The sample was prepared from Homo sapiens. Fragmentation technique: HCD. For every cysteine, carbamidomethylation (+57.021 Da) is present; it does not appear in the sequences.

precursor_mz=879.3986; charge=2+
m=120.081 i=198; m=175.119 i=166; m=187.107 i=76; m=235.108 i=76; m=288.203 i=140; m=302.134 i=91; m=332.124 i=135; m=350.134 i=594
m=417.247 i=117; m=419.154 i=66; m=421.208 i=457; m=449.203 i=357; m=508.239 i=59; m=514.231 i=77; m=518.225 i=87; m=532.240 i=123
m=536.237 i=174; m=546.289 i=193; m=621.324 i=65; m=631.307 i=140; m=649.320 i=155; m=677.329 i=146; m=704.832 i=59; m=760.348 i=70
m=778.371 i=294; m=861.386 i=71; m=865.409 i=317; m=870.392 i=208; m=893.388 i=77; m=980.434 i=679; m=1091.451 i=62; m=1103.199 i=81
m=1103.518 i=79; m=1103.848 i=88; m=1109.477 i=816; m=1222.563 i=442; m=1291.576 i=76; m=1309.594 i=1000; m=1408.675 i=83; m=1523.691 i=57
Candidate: FSDVSLEDSTMEEIR, 99%
Protein: Uncharacterized protein C19orf44 (C19orf44, Q9H6X5)
Taxon: Homo sapiens
Measured neutral mass: 1756.783 Da
Order taken from the database: F1-S2, E7-D8, S9-T10
Ion assignments: 175.119 = y1 +R, 288.203 = y2 +I, 417.247 = y3 +E, 546.289 = y4 +E, 677.329 = y5 +M, 865.409 = y7 +ST, 1109.477 = y9 +ED, 1222.563 = y10 +L, 1309.594 = y11 +S, 1408.675 = y12 +V, 704.832 = y12^2, 1523.691 = y13 +D, 235.108 = b2 +FS, 350.134 = b3 +D, 449.203 = b4 +V, 536.237 = b5 +S, 649.320 = b6 +L, 893.388 = b8 +ED, 1291.576 = y11-18, 332.124 = b3-18, 518.225 = b5-18, 631.307 = b6-18, 760.348 = b7-18, 421.208 = a4, 508.239 = a5, 621.324 = a6, 870.392 = precursor-18^2, 187.107 = VS internal, 302.134 = SDV internal, 120.081 = imm(F)